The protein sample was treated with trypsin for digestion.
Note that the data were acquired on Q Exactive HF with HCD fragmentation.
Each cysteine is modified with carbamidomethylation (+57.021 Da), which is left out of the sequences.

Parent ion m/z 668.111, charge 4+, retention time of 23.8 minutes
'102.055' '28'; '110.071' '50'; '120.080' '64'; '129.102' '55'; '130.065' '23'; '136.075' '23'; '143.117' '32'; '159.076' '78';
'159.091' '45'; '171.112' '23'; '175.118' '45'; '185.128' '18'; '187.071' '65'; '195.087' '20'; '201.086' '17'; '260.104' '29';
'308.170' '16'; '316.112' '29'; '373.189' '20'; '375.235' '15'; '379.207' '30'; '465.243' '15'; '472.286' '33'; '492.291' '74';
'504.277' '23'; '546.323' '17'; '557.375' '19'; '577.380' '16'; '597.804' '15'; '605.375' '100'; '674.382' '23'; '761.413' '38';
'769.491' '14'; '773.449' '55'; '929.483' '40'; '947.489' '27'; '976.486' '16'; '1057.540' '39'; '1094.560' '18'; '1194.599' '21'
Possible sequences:
  HGLALLLGSTANDVLHGAPCDVLAVR (prob. 90%)
Modifications: only the fixed ones | Elemental formula: C116H193N35O35S | Calculated mass: 2668.4119 Da | Share of listed intensity explained: 39% | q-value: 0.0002 | Residues whose order the peaks leave open: H1-G2, G8-L15, G17-A18, P19-D21, V22-V25
Fragment matches: 110.07 immonium H | 175.12 y1 | 195.09 b2 | 308.17 b3 | 379.21 b4 | 465.24 y8^2 | 492.29 b5 | 557.38 y5 | 577.38 a6 | 597.80 y11^2 | 605.38 b6 | 929.48 y8 | 976.49 y19^2 | 1057.54 y10 | 1194.60 y11